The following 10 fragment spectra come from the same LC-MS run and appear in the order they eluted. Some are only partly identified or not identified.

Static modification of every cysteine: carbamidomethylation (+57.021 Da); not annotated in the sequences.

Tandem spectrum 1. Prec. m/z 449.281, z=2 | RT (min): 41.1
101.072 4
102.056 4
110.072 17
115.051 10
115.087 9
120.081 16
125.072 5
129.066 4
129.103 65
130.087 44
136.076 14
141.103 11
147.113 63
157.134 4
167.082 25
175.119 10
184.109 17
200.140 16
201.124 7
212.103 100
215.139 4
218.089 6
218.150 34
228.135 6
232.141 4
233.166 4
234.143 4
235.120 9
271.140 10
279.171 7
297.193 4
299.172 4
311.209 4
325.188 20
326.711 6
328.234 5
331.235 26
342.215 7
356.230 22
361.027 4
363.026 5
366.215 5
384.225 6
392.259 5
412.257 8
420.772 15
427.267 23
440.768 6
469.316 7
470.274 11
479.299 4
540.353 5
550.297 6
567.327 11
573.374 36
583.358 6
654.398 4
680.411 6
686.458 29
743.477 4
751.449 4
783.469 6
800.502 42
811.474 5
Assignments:
147.113 → y1
218.150 → y2
331.235 → y3
573.374 → y4
686.458 → y5
800.502 → y6
212.103 → b2
325.188 → b3
567.327 → b4
680.411 → b5
751.449 → b6
129.103 → y1-H2O
130.087 → y1-NH3
200.140 → y2-H2O
201.124 → y2-NH3
783.469 → y6-NH3
550.297 → b4-NH3
184.109 → a2
297.193 → a3
440.768 → precursor-NH3++
228.135 → int(NI)
328.234 → int(IK[+114.0429]-CO)
356.230 → int(IK[+114.0429])
427.267 → int(K[+114.0429]LA)
469.316 → int(IK[+114.0429]L)
470.274 → int(NIK[+114.0429])
540.353 → int(IK[+114.0429]LA)
583.358 → int(NIK[+114.0429]L)
Leading candidate: PNIK[+114.0429]LAK, probability 99%
PTMs: a diglycine remnant of ubiquitin on K4; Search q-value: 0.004; Protein's organism: Homo sapiens

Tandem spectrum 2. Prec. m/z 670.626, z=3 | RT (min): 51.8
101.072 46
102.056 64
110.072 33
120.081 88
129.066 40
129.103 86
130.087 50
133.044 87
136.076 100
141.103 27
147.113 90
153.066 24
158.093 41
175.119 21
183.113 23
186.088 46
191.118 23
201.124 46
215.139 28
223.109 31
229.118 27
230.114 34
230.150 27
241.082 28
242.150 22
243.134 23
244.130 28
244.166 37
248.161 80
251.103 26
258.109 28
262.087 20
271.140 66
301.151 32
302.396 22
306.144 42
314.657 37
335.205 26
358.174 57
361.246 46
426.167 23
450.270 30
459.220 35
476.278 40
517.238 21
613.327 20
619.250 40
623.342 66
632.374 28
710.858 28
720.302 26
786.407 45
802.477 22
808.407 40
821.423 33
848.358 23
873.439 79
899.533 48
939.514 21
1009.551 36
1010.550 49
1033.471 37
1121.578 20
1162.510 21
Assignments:
147.113 → y1
248.161 → y2
361.246 → y3
476.278 → y4
623.342 → y5
786.407 → y6
873.439 → y7
1033.471 → y8
517.238 → y8++
1162.510 → y9
358.174 → b2
459.220 → b3
230.114 → b3++
619.250 → b4
720.302 → b5
848.358 → b6
129.103 → y1-H2O
130.087 → y1-NH3
230.150 → y2-H2O
426.167 → int(YFN[+0.9840])
101.072 → imm. Q
102.056 → imm. E
120.081 → imm. F
133.044 → imm. C(cam)
136.076 → imm. Y
Leading candidate: K[+114.0429]DTCTQECSYFN[+0.9840]ITK, probability 90%
PTMs: a diglycine remnant of ubiquitin on K1 and deamidation on N12; Protein's organism: Homo sapiens

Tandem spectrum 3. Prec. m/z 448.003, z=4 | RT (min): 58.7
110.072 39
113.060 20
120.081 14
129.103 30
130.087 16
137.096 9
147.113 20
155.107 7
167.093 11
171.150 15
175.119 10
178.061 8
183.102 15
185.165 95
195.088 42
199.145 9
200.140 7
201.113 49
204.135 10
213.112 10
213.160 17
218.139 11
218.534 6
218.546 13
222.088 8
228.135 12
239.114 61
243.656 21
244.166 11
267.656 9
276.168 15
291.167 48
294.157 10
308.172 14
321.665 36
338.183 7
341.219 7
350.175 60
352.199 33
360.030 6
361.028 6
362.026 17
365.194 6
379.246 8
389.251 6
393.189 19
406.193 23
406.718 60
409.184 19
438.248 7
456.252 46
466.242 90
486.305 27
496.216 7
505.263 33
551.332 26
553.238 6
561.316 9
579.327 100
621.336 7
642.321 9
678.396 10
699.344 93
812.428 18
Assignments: -
Leading candidate: none found

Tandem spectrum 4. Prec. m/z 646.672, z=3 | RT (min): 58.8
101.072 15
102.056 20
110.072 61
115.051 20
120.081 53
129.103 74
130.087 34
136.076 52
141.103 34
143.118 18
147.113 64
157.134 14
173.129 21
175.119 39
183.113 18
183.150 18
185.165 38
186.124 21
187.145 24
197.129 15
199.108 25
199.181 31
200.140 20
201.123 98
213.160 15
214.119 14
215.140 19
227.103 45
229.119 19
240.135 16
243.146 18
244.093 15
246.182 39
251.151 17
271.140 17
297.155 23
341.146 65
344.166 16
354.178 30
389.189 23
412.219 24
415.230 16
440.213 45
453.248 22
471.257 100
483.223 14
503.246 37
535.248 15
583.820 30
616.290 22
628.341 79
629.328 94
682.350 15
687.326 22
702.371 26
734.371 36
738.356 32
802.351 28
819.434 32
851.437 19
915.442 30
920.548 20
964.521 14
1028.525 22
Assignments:
175.119 → y1
819.434 → y6
251.151 → b2
535.248 → b4
389.189 → b6++
503.246 → b8++
102.056 → imm. E
110.072 → imm. H
Leading candidate: HLM[+15.9949]HLELDISDSK[+114.0429]IR as its M+1 isotope, probability 55%

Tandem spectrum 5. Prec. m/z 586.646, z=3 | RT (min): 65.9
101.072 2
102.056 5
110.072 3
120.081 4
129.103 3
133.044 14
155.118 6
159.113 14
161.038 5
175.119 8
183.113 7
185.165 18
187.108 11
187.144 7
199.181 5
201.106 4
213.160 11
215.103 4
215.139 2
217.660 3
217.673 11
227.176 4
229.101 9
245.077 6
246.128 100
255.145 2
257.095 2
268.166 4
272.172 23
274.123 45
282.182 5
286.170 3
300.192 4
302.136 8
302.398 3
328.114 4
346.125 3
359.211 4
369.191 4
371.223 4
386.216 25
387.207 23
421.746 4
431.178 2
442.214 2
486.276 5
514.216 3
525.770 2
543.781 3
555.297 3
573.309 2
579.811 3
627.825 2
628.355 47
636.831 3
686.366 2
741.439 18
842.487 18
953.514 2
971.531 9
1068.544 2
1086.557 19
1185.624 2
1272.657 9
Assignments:
175.119 → y1
272.172 → y2
386.216 → y3
628.355 → y4
741.439 → y5
371.223 → y5++
842.487 → y6
421.746 → y6++
971.531 → y7
1086.557 → y8
543.781 → y8++
1185.624 → y9
1272.657 → y10
636.831 → y10++
686.366 → y11++
274.123 → b2
387.207 → b3
486.276 → b4
573.309 → b5
255.145 → y2-NH3
953.514 → y7-H2O
1068.544 → y8-H2O
627.825 → y10-H2O++
555.297 → b5-H2O
133.044 → a1
246.128 → a2
359.211 → a3
159.113 → int(VS-CO)
185.165 → int(IV-CO)
187.108 → int(VS)
187.144 → int(TI-CO)
199.181 → int(LI-CO)
213.160 → int(IV)
215.103 → int(VD)
215.139 → int(TI)
227.176 → int(LI)
245.077 → int(DE)
282.182 → int(IVS-H2O)
300.192 → int(IVS)
302.136 → int(SVD)
328.114 → int(DET-H2O)
346.125 → int(DET)
431.178 → int(SVDE)
102.056 → imm. E
Leading candidate: CLIVSVDETIK[+114.0429]NPR, probability 99%
PTMs: a diglycine remnant of ubiquitin on K11; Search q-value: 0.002; Protein's organism: Homo sapiens

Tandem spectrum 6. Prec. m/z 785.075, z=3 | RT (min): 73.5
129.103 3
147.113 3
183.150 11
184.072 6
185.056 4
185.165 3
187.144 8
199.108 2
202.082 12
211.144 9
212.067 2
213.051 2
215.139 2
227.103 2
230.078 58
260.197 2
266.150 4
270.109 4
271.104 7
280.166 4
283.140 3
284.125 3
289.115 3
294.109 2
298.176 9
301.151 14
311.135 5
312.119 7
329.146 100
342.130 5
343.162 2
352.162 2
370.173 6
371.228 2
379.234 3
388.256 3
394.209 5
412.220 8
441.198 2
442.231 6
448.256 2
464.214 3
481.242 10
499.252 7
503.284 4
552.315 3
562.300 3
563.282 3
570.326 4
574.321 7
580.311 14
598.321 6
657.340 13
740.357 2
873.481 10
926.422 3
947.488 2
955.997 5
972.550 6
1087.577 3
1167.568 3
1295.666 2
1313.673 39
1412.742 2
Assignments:
147.113 → y1
260.197 → y2
388.256 → y3
503.284 → y4
574.321 → y5
873.481 → y7
972.550 → y8
1087.577 → y9
1313.673 → y11
657.340 → y11++
1412.742 → y12
955.997 → y17++
230.078 → b2
329.146 → b3
442.231 → b4
129.103 → y1-H2O
371.228 → y3-NH3
1295.666 → y11-H2O
947.488 → y17-NH3++
212.067 → b2-H2O
213.051 → b2-NH3
311.135 → b3-H2O
312.119 → b3-NH3
202.082 → a2
301.151 → a3
183.150 → int(LP-CO)
199.108 → int(PE-CO)
211.144 → int(LP)
227.103 → int(PE)
271.104 → int(SNS-H2O)
280.166 → int(PLS-H2O)
289.115 → int(SNS)
298.176 → int(PLS)
342.130 → int(PED)
412.220 → int(PLSN)
441.198 → int(VPED)
499.252 → int(PLSNS)
598.321 → int(PLSNSV)
740.357 → int(PEDVGK[+114.0429])
Leading candidate: NDVLPLSNSVPEDVGK[+114.0429]ADQLK as its M+1 isotope, probability 99%
PTMs: a diglycine remnant of ubiquitin on K16; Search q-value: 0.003; Protein's organism: Homo sapiens

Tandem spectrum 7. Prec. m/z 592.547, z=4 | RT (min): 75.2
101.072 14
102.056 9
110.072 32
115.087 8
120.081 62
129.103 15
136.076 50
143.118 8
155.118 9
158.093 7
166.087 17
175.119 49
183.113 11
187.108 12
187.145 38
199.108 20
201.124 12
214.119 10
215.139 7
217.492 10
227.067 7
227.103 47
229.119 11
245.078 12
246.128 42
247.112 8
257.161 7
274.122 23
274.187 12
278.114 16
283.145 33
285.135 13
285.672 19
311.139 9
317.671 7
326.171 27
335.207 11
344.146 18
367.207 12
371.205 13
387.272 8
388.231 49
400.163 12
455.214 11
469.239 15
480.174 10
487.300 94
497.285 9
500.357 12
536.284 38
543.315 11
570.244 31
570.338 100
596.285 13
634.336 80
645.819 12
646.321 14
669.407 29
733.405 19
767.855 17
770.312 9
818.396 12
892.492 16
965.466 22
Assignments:
175.119 → y1
274.187 → y2
388.231 → y3
487.300 → y4
634.336 → y5
317.671 → y5++
733.405 → y6
367.207 → y6++
311.139 → b2
818.396 → b5
965.466 → b6
596.285 → b8++
645.819 → b9++
767.855 → b11++
158.093 → y1-NH3
257.161 → y2-NH3
371.205 → y3-NH3
570.338 → y5-CH4SO
285.672 → y5-CH4SO++
669.407 → y6-CH4SO
335.207 → y6-CH4SO++
283.145 → a2
199.108 → int(PE-CO)
201.124 → int(EV-CO)
214.119 → int(VN)
227.067 → int(ED-H2O)
227.103 → int(PE)
229.119 → int(EV)
245.078 → int(ED)
247.112 → int(VM[+15.9949])
326.171 → int(PEV)
344.146 → int(VED)
455.214 → int(PEVE)
570.244 → int(PEVED)
101.072 → imm. Q
102.056 → imm. E
110.072 → imm. H
120.081 → imm. F
136.076 → imm. Y
646.321 → b9++ iso1
Leading candidate: FYQHK[+114.0429]FPEVEDVVM[+15.9949]VNVR as its M+1 isotope, probability 99%
PTMs: a diglycine remnant of ubiquitin on K5 and oxidation on M14; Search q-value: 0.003; Protein's organism: Homo sapiens

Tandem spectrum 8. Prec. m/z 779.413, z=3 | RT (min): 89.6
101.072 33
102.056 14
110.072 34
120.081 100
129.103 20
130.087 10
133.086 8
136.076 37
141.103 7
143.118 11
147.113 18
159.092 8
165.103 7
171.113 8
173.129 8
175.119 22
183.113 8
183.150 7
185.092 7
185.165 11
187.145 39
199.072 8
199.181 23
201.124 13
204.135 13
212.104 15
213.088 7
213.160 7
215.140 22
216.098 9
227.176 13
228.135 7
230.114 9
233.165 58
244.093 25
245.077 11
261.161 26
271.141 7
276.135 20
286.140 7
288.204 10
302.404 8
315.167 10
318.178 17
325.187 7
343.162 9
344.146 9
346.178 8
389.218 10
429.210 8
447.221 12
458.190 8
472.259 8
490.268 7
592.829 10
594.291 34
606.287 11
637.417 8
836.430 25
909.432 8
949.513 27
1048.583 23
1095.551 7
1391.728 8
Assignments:
147.113 → y1
204.135 → y2
318.178 → y3
447.221 → y4
594.291 → y5
836.430 → y6
949.513 → y7
1048.583 → y8
1391.728 → y11
261.161 → b2
389.218 → b3
490.268 → b4
1095.551 → b19++
129.103 → y1-H2O
130.087 → y1-NH3
429.210 → y4-H2O
472.259 → b4-H2O
233.165 → a2
143.118 → int(AV-CO)
171.113 → int(AV)
185.165 → int(VL-CO)
187.145 → int(TL-CO)
212.104 → int(QT-H2O)
213.160 → int(VL)
215.140 → int(TL)
216.098 → int(EN-CO)
228.135 → int(GAV)
230.114 → int(QT)
244.093 → int(EN)
245.077 → int(DE)
276.135 → int(FQ)
286.140 → int(LN[+0.9840]G)
343.162 → int(N[+0.9840]GAV)
344.146 → int(VDE)
101.072 → imm. Q
102.056 → imm. E
120.081 → imm. F
Leading candidate: IFQTLN[+0.9840]GAVDEVVLK[+114.0429]FENGK, probability 80% or IFQTLNGAVDEVVLK[+114.0429]FENGK as its M+1 isotope, probability 10%
Protein's organism: Homo sapiens

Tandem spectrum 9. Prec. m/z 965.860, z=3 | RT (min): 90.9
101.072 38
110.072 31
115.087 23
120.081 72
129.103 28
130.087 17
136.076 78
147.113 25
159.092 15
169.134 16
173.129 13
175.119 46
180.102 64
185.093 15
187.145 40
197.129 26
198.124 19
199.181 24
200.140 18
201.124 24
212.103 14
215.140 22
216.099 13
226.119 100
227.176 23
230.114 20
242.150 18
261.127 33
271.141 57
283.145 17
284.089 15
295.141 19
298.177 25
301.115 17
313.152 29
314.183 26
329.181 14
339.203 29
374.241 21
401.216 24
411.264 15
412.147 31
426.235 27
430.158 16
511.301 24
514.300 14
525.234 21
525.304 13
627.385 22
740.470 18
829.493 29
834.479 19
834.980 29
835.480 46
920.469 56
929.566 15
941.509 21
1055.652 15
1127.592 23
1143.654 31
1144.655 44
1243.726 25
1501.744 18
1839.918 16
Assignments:
147.113 → y1
374.241 → y3
511.301 → y4
941.509 → y8
1127.592 → y9
1501.744 → y13
1839.918 → y16
920.469 → y16++
314.183 → b2
401.216 → b3
514.300 → b4
627.385 → b5
740.470 → b6
1055.652 → b9
129.103 → y1-H2O
130.087 → y1-NH3
339.203 → int(IPQ)
101.072 → imm. Q
110.072 → imm. H
159.092 → imm. W
Leading candidate: AK[+114.0429]SLLLTTIPQIGSTEWSETLHNLK as its M+1 isotope, probability 99%
PTMs: a diglycine remnant of ubiquitin on K2; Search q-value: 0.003; Protein's organism: Homo sapiens

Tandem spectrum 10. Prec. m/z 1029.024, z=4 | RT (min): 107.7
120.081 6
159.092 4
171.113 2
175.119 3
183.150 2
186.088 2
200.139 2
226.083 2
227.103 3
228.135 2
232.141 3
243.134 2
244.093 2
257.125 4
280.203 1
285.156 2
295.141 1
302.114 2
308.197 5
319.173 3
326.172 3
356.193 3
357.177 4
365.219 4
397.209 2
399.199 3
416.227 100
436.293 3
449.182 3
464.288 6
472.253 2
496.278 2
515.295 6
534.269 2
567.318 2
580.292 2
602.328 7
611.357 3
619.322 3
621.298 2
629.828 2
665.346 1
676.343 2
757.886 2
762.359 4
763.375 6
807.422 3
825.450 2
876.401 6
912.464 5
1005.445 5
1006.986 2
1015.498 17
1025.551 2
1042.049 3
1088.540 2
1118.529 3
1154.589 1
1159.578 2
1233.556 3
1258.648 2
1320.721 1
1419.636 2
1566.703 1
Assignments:
175.119 → y1
232.141 → y2
319.173 → y3
416.227 → y4
515.295 → y5
602.328 → y6
762.359 → y7
876.401 → y8
1005.445 → y9
1118.529 → y10
1233.556 → y11
1419.636 → y12
1566.703 → y13
1015.498 → y18++
472.253 → b4
619.322 → b5
676.343 → b6
763.375 → b7
1088.540 → b10
1159.578 → b11
580.292 → b11++
1258.648 → b12
629.828 → b12++
665.346 → b13++
757.886 → b15++
807.422 → b16++
1042.049 → b20++
399.199 → y4-NH3
1006.986 → y18-NH3++
171.113 → int(VA)
186.088 → int(GQ)
200.139 → int(QV-CO)
226.083 → int(EN-H2O)
227.103 → int(PE)
228.135 → int(QV)
243.134 → int(LE)
244.093 → int(EN)
257.125 → int(AGQ)
285.156 → int(GQV)
302.114 → int(WD)
308.197 → int(LPP)
326.172 → int(PEV)
356.193 → int(VAGQ)
357.177 → int(LEN)
365.219 → int(PPIG)
397.209 → int(PEVA)
449.182 → int(FWD)
464.288 → int(PPIGV)
496.278 → int(PEVAV)
534.269 → int(SK[+114.0429]FG)
567.318 → int(PEVAVA)
611.357 → int(PPIGVF)
120.081 → imm. F
159.092 → imm. W
Leading candidate: AASK[+114.0429]FGSPEVAVAGQVLENLPPIGVFWDIENCSVPSGR as its M+1 isotope, probability 98%
PTMs: a diglycine remnant of ubiquitin on K4; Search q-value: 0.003; Protein's organism: Homo sapiens

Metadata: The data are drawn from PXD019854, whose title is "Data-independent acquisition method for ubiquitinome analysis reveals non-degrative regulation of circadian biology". Organism: Homo sapiens. The study develops a data-independent acquisition workflow for antibody-enriched diGly (ubiquitin remnant) peptides and applies it to TNF signaling and the circadian ubiquitinome in human cell lines. Sample details: strain: U2OS; material: cells; treatment: MG132 (proteasome inhibitor); dose: 10 µM; time: 4 h; medium: DMEM with 10% fetal bovine serum; extract: diGly (K-ε-GG) antibody enrichment; fraction: pool P2. Protein cleavage by trypsin. Run on Q Exactive, fragmented with HCD.